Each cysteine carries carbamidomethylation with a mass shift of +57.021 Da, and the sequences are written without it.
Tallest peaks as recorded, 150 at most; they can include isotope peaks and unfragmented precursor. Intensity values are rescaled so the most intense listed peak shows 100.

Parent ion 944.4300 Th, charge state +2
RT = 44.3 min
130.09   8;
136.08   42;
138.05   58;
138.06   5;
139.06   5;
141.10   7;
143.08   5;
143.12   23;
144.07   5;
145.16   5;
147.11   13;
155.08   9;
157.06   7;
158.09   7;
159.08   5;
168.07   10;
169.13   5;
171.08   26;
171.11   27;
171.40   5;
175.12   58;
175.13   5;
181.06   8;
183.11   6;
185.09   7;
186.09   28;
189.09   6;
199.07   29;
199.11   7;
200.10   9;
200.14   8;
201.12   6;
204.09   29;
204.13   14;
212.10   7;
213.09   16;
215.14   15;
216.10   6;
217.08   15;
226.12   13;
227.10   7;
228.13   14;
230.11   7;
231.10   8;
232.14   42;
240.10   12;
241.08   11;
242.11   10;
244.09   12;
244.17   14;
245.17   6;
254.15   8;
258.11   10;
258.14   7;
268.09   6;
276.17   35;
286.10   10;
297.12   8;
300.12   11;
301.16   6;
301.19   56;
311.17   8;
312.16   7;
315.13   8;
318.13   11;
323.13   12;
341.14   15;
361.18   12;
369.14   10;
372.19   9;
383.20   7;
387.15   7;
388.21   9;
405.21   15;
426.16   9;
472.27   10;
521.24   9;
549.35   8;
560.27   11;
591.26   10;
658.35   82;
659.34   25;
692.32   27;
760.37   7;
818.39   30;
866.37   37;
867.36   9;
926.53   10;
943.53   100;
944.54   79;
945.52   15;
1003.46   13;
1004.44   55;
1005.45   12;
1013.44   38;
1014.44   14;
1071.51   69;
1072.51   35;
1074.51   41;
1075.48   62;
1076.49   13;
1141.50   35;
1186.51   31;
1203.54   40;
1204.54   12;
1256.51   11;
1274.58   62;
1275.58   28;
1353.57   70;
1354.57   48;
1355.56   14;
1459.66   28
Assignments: 175.12 [y1 +R], 232.14 [y2 +G], 361.18 [y3 +E], 658.35 [y6 +PSL], 818.39 [y7 +C], 1004.44 [y9 +GQ(+0.98)], 1075.48 [y10 +A], 1203.54 [y11 +Q], 1274.58 [y12 +A], 1459.66 [y14 +GQ], 171.11 [b2 +GL], 158.09 [y1-NH3], 1186.51 [y11-NH3], 143.12 [a2], 258.11 [int AGQ(+0.98)], 297.12 [int EGQ-H2O], 315.13 [int EGQ], 1005.45 [y9+i], 1076.49 [y10+i], 1204.54 [y11+i], 1275.58 [y12+i]
Peptide matches:
* GLEEGQAQAGQ(+0.98)CPSLEGR, probability 0.95
PTMs: deamidation on Q11
Share of listed intensity explained: 29%
Measured neutral mass: 1886.845 Da
Stretches of unproven order: G1-L2, G5-Q6, G10-Q11, P13-L15

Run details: Biological source: Homo sapiens. Sample conditions: material: lymph node metastasis tissue; clinical group: metastatic melanoma; extract: tryptic peptides, SCX fractionated; method: nano-LC C18, Q Exactive top10 DDA; fraction: SCX fraction 40 mM KCl. The proteins underwent trypsin digestion. These are HCD spectra.